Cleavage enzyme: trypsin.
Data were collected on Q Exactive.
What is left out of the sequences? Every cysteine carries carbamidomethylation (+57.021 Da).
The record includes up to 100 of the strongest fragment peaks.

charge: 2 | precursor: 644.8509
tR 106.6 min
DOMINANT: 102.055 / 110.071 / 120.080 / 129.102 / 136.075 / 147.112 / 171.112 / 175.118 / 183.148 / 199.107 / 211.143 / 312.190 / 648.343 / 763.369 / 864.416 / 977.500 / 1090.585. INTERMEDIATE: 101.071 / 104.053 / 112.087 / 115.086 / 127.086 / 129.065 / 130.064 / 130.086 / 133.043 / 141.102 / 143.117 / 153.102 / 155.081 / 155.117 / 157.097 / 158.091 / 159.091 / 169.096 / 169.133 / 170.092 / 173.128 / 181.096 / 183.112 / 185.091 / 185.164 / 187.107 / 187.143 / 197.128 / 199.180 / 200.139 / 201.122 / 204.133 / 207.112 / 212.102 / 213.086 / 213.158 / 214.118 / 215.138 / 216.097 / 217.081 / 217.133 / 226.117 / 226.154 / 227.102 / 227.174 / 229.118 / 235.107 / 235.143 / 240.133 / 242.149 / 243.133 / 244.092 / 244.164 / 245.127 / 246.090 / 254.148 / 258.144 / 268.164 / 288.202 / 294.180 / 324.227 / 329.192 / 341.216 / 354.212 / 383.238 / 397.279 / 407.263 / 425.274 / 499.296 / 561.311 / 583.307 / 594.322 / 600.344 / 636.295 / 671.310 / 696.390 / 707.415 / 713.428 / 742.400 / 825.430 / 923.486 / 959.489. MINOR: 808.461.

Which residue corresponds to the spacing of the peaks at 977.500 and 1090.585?
The spacing comes out at 113.085. That corresponds to leucine or isoleucine (L/I), residue mass 113.084.

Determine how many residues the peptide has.
Peptide length = 11 residues.

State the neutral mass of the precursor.
That works out to 1287.687 Da: (m/z − 1.00728) × 2.

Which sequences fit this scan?
TPLLTDSSWIR
Match confidence: 0.99

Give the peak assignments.
112.087,R-NH3 immonium
158.091,y1-NH3
159.091,W immonium
171.112,a2
175.118,y1
181.096,b2-H2O
199.107,b2
288.202,y2
294.180,b3-H2O
312.190,b3
324.227,int. PLL
397.279,a4
407.263,b4-H2O
425.274,b4
561.311,y4
594.322,y10(2+)
648.343,y5
763.369,y6
864.416,y7
959.489,y8-H2O
977.500,y8
1090.585,y9